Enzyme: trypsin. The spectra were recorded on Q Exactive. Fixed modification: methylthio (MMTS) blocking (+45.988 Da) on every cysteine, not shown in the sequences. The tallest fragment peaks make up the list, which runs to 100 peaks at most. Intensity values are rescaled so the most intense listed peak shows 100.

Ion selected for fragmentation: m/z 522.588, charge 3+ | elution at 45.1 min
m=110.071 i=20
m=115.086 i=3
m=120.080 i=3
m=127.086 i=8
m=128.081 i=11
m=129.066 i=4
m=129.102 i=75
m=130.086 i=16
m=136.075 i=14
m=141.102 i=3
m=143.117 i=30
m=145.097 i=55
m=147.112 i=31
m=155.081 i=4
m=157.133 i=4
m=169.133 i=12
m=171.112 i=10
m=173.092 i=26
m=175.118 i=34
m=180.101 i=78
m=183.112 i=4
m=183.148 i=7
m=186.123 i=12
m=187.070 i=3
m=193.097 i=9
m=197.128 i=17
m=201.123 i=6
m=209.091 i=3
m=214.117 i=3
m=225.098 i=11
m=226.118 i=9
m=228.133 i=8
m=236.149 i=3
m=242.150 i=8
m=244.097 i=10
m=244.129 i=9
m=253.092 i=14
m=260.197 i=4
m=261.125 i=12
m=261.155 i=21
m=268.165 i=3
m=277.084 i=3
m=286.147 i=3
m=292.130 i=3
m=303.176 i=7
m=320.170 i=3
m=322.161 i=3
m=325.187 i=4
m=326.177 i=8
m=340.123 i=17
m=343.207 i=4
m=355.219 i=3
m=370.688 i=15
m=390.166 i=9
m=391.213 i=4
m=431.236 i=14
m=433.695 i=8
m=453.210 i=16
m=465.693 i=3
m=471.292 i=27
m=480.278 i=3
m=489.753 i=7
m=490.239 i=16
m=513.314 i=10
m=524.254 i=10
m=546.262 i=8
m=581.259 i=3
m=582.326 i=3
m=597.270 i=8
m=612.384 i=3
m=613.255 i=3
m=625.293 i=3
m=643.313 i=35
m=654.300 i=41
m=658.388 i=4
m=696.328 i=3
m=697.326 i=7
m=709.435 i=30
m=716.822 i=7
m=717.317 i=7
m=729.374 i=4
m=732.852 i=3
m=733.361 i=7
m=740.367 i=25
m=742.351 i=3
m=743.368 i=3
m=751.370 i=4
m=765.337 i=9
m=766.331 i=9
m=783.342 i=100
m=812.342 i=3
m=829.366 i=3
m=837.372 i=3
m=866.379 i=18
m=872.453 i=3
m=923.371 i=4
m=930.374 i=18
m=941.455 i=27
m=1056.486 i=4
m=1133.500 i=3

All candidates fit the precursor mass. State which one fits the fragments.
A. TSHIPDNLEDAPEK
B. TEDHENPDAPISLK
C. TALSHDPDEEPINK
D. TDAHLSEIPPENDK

Option C: TALSHDPDEEPINK. The counts of b and y ions that match are 3 for A, 3 for B, 13 for C and 4 for D.

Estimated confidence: near certain, 99%
Peak labels:
* 110.071 = imm(H)
* 129.102 = y1-H2O
* 130.086 = y1-NH3
* 145.097 = a2
* 147.112 = y1
* 155.081 = b2-H2O
* 173.092 = b2
* 236.149 = y4^2+
* 244.129 = y2-NH3
* 261.155 = y2
* 268.165 = b3-H2O
* 325.187 = int PIN
* 340.123 = int SHD
* 453.210 = int LSHD
* 471.292 = y4
* 582.326 = y5-H2O
* 597.270 = y10^2+
* 625.293 = b6
* 697.326 = y12^2+
* 729.374 = y6
* 732.852 = y13^2+
* 837.372 = b8
* 941.455 = y8
* 1056.486 = y9